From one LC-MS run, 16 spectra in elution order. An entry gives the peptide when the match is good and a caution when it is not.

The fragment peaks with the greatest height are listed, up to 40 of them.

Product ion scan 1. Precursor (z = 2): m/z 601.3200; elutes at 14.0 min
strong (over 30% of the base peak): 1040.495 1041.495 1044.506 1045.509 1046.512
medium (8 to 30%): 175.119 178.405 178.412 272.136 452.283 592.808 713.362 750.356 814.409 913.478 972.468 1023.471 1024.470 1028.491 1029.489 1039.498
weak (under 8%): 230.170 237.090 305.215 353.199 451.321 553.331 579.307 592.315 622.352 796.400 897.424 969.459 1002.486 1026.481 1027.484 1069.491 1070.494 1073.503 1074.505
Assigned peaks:
175.119 y1
272.136 y2-NH3
305.215 whole tag
452.283 b1
553.331 b2
592.315 precursor-H2O++
592.808 precursor-NH3++
713.362 b3
750.356 y6
796.400 b4-H2O
814.409 b4
913.478 b5
Best match: (tmtpro)-FTC(cam)TVNR
Estimated probability: 99%
PTMs: a TMTpro tag on the N-terminus and carbamidomethylation on C3
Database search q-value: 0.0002
Organism: Homo sapiens
Neutral mass: 1200.625 Da

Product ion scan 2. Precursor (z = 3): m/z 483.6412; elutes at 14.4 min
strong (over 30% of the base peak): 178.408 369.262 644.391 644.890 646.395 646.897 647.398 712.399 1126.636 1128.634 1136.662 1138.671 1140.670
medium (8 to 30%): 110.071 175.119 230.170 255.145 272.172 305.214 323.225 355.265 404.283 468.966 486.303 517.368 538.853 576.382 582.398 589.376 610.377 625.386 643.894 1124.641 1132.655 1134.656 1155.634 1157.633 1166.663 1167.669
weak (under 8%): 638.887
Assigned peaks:
175.119 y1
255.145 y2-NH3
272.172 y2
305.214 whole tag
369.262 b1++
486.303 y4
538.853 b4++
589.376 b5++
712.399 y6
Best match: (tmtpro)-K(tmtpro)PEITPR
Estimated probability: 98%
PTMs: a TMTpro tag on the N-terminus and a TMTpro tag on K1
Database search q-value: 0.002
Organism: Homo sapiens
Neutral mass: 1447.902 Da

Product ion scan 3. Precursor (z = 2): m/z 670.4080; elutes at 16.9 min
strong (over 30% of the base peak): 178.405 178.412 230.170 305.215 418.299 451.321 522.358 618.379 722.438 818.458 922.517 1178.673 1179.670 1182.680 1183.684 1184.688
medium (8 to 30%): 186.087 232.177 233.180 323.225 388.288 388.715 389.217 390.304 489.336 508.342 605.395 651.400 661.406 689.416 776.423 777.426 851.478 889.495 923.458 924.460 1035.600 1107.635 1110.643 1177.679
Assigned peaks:
305.215 whole tag
390.304 a1
418.299 b1
451.321 y1
489.336 b2
522.358 y2
618.379 b3
651.400 y3
661.406 precursor-H2O++
689.416 b4
722.438 y4
818.458 b5
851.478 y5
889.495 b6
922.517 y6
Best match: (tmtpro)-IAEAEAK(tmtpro)
Estimated probability: 99%
PTMs: a TMTpro tag on the N-terminus and a TMTpro tag on K7
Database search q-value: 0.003
Organism: Homo sapiens
Neutral mass: 1338.801 Da

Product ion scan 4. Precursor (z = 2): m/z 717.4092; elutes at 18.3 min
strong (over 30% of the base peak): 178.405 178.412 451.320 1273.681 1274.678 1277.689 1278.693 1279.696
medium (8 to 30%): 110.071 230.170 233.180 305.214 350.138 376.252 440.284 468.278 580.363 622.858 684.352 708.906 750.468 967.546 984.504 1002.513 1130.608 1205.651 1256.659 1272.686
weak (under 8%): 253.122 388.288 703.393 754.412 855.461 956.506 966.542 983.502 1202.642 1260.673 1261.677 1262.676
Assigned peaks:
305.214 whole tag
440.284 a1
451.320 y1
468.278 b1
580.363 y2
684.352 b3
750.468 y4
966.542 y6
983.502 b6
Best match: (tmtpro)-YSEGLEK(tmtpro)
Estimated probability: 90%
PTMs: a TMTpro tag on the N-terminus and a TMTpro tag on K7
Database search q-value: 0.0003
Organism: Homo sapiens
Neutral mass: 1432.804 Da

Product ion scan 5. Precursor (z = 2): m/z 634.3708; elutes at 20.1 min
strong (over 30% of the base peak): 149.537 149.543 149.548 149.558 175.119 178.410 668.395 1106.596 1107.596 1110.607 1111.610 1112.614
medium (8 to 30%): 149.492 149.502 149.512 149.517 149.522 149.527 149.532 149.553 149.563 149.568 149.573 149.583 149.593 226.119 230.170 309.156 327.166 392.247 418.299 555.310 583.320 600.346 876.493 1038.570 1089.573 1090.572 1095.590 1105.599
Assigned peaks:
175.119 y1
392.247 b1
555.310 b2
583.320 y5-NH3
600.346 y5
668.395 b3
876.493 y7
Best match: (tmtpro)-SYLPQTVR
Estimated probability: 90%
PTMs: a TMTpro tag on the N-terminus
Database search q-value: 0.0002
Organism: Homo sapiens
Neutral mass: 1266.727 Da

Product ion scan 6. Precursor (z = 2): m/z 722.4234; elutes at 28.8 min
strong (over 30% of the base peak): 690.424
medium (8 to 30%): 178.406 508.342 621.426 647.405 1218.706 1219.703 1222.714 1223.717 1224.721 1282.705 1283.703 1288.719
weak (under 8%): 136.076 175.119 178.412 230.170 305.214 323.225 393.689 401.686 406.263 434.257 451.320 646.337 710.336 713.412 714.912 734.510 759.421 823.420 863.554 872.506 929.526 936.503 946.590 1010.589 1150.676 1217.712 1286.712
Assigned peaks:
305.214 whole tag
406.263 a1
434.257 b1
451.320 y1
508.342 y2
621.426 y3
646.337 b3-CH4SO
690.424 precursor-CH4SO++
710.336 b3
713.412 precursor-H2O++
734.510 y4
759.421 b4-CH4SO
823.420 b4
863.554 y5
872.506 b5-CH4SO
929.526 b6-CH4SO
936.503 b5
946.590 y6-CH4SO
1010.589 y6
Best match: (tmtpro)-EM(ox)ELLGK(tmtpro)
Estimated probability: 99%
PTMs: a TMTpro tag on the N-terminus, oxidation on M2 and a TMTpro tag on K7
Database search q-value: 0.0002
Organism: Homo sapiens
Neutral mass: 1442.832 Da

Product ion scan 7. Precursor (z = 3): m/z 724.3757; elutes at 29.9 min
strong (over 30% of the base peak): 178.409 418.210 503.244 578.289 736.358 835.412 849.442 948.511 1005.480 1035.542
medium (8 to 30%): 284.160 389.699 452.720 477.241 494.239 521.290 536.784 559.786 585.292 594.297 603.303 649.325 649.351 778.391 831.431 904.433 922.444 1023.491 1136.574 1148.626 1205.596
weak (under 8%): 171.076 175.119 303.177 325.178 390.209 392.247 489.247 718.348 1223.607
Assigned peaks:
175.119 y1
303.177 y3
390.209 y4
392.247 b1
477.241 y5
521.290 b2
578.289 y6
649.325 y7
649.351 b3
718.348 y8-H2O
736.358 y8
778.391 b4
831.431 y9-H2O
835.412 b5
849.442 y9
904.433 b6-H2O
922.444 b6
948.511 y10
1005.480 b7-H2O
1023.491 b7
1035.542 y11
1136.574 b8
1148.626 y12
1205.596 b9-H2O
1223.607 b9
Best match: (tmtpro)-SEQEGSTLSVISATSSAGR
Estimated probability: 99%
PTMs: a TMTpro tag on the N-terminus
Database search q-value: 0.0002
Organism: Homo sapiens
Neutral mass: 2170.105 Da

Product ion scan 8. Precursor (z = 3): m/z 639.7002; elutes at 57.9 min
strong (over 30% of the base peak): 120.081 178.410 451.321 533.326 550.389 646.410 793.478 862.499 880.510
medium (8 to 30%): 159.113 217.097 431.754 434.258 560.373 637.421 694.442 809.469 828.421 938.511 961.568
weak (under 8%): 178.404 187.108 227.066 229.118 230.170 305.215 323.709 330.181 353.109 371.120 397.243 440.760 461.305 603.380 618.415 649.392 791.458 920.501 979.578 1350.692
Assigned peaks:
120.081 imm. F
159.113 internal-SV-CO
187.108 internal-SV
229.118 internal-VE
305.215 whole tag
434.258 b1
451.321 y1
533.326 b2
550.389 y2
618.415 a3
637.421 y3
646.410 b3
694.442 y4
791.458 y5-H2O
793.478 b4
809.469 y5
862.499 b5-H2O
880.510 b5
920.501 y6-H2O
938.511 y6
961.568 b6-H2O
979.578 b6
Best match: (tmtpro)-EVIFSVEDGSVK(tmtpro)
Estimated probability: 99%
PTMs: a TMTpro tag on the N-terminus and a TMTpro tag on K12
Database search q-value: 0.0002
Organism: Homo sapiens
Neutral mass: 1916.079 Da

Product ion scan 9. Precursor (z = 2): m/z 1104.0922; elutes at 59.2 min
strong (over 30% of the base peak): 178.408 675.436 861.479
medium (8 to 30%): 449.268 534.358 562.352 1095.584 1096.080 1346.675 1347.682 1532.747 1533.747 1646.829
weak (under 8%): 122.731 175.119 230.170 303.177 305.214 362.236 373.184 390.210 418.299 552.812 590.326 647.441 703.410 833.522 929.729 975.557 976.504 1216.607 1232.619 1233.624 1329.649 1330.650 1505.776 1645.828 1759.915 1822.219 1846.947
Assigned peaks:
175.119 y1
303.177 y2
305.214 whole tag
362.236 b1
373.184 y3-NH3
390.210 y3
449.268 b2
534.358 a3
562.352 b3
590.326 y5
647.441 a4
675.436 b4
703.410 y6
861.479 y8
975.557 b6
976.504 y9
1095.584 precursor-NH3++
1096.080 precursor-NH3++ iso1
1232.619 y11
1329.649 y12-NH3
1346.675 y12
1347.682 y12 iso1
1532.747 y13
1533.747 y13 iso1
1645.828 y14
Best match: (tmtpro)-GSLLWNQQDGTLSLSQR
Estimated probability: 99%
PTMs: a TMTpro tag on the N-terminus
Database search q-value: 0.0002
Organism: Homo sapiens
Neutral mass: 2206.170 Da

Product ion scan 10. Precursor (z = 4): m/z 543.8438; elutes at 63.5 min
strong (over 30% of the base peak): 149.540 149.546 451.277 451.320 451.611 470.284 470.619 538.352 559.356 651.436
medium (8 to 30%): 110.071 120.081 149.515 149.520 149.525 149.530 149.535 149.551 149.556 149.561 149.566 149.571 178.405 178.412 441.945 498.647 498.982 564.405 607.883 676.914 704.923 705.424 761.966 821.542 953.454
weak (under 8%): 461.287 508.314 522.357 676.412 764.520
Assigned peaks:
110.071 imm. H
451.277 b9+++
451.320 y1
451.611 b9+++ iso1
470.284 b10+++
470.619 b10+++ iso1
538.352 y2
559.356 b7++
607.883 b8++
651.436 y3
676.412 b9++
676.914 b9++ iso1
704.923 b10++
705.424 b10++ iso1
764.520 y4
821.542 y5
Best match: (tmtpro)-YLLRPLGPHGLLSK(tmtpro)
Estimated probability: 99%
PTMs: a TMTpro tag on the N-terminus and a TMTpro tag on K14
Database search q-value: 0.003
Organism: Homo sapiens
Neutral mass: 2171.346 Da

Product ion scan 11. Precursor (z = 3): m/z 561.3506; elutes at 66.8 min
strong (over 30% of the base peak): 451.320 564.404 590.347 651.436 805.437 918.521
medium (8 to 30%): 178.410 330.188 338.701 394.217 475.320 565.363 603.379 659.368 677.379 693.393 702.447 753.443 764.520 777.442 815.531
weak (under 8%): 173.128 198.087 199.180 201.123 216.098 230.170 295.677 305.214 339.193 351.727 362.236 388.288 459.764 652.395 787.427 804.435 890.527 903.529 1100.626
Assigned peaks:
173.128 internal-IS-CO
198.087 internal-SQ-H2O
201.123 internal-IS
216.098 internal-SQ
305.214 whole tag
362.236 b1
451.320 y1
475.320 b2
564.404 y2
590.347 b3
651.436 y3
652.395 y9-NH3++
659.368 b4-H2O
677.379 b4
764.520 y4
777.442 a5
787.427 b5-H2O
805.437 b5
890.527 a6
918.521 b6
1100.626 b8-H2O
Best match: (tmtpro)-GLDSQLISLK(tmtpro)
Estimated probability: 99%
PTMs: a TMTpro tag on the N-terminus and a TMTpro tag on K10
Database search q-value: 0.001
Organism: Homo sapiens
Neutral mass: 1681.030 Da

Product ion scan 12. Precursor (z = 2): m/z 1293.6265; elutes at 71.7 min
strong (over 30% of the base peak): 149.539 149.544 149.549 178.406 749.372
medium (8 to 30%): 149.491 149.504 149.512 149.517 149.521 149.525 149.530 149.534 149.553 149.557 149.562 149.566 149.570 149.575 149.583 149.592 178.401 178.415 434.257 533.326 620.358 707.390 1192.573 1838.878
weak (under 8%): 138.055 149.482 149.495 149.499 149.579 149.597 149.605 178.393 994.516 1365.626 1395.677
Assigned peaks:
434.257 b1
533.326 b2
620.358 b3
707.390 b4
749.372 y6
994.516 b6
1192.573 y10
Best match: (tmtpro)-EVSSWTVEGDINTDPWAGYR
Estimated probability: 90%
PTMs: a TMTpro tag on the N-terminus
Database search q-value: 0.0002
Organism: Homo sapiens
Neutral mass: 2585.238 Da

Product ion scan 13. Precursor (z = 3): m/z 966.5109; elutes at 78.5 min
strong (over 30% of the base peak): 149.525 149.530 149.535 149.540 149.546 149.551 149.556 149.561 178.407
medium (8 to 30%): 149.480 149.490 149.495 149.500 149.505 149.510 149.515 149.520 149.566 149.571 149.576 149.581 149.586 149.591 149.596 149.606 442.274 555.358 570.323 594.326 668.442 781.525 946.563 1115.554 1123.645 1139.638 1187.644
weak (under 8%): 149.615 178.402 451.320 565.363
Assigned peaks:
442.274 b1
555.358 b2
570.323 b7++
594.326 y11++
668.442 b3
781.525 b4
1115.554 y20++
1123.645 y11-CH4SO
1139.638 b7
1187.644 y11
Best match: (tmtpro)-HLLLNEDPLNSC(cam)PPLM(ox)VVATTSR
Estimated probability: 90%
PTMs: a TMTpro tag on the N-terminus, carbamidomethylation on C12 and oxidation on M16
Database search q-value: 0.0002
Organism: Homo sapiens
Neutral mass: 2896.511 Da

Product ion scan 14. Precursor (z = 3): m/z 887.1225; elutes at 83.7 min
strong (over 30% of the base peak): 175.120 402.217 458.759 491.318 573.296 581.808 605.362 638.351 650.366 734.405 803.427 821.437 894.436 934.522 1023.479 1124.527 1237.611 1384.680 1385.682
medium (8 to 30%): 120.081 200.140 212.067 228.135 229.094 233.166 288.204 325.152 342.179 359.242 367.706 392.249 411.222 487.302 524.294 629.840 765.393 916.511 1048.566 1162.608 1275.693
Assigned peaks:
120.081 imm. F
175.120 y1
200.140 internal-LN-CO
228.135 internal-LN
229.094 internal-NN
288.204 y2
342.179 internal-LNN
359.242 y3
392.249 b1
487.302 y4
491.318 b2
605.362 b3
650.366 y5
734.405 b4
765.393 y6
803.427 b5-H2O
821.437 b5
894.436 y7
916.511 b6-H2O
934.522 b6
1023.479 y8
1048.566 b7
1124.527 y9
1162.608 b8
1237.611 y10
1275.693 b9
1384.680 y11
1385.682 y11 iso1
Best match: (tmtpro)-SVNESLNNLFITEEDYQALR
Estimated probability: 99%
PTMs: a TMTpro tag on the N-terminus
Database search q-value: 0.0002
Organism: Homo sapiens
Neutral mass: 2658.346 Da

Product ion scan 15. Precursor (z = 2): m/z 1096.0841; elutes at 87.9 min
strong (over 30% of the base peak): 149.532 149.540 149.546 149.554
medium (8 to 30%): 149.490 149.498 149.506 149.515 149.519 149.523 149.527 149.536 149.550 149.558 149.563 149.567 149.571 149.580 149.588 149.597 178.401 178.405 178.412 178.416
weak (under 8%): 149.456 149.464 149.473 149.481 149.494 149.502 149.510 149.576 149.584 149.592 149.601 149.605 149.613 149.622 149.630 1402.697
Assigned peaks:
1402.697 y12
Best match: (tmtpro)-EELIAELQDC(cam)EGLIVR
Estimated probability: 60%
Neutral mass: 2190.154 Da

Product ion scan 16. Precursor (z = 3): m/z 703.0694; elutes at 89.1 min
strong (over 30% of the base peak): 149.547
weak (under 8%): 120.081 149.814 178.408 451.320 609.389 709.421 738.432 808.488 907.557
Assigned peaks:
120.081 imm. F
451.320 y1
609.389 y3
709.421 b4
738.432 y4
808.488 b5
907.557 b6
Best match: (tmtpro)-GSIFVVFDSIESAK(tmtpro)
Estimated probability: 90%
PTMs: a TMTpro tag on the N-terminus and a TMTpro tag on K14
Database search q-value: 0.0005
Organism: Homo sapiens
Neutral mass: 2106.186 Da

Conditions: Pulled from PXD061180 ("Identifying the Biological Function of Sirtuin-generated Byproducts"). Sample: Homo sapiens. Sample details: strain: HCT116; material: cell lysate; extract: soluble fraction after 48-58 °C heat gradient; multiplexed treatments: water control, O-acetyl-ADP-ribose, ADP-ribose, nicotinamide, NAD, AMP (1 mM each). Proteolytic enzyme: trypsin. Tandem mass spectra were obtained on Orbitrap Fusion Lumos by means of HCD fragmentation.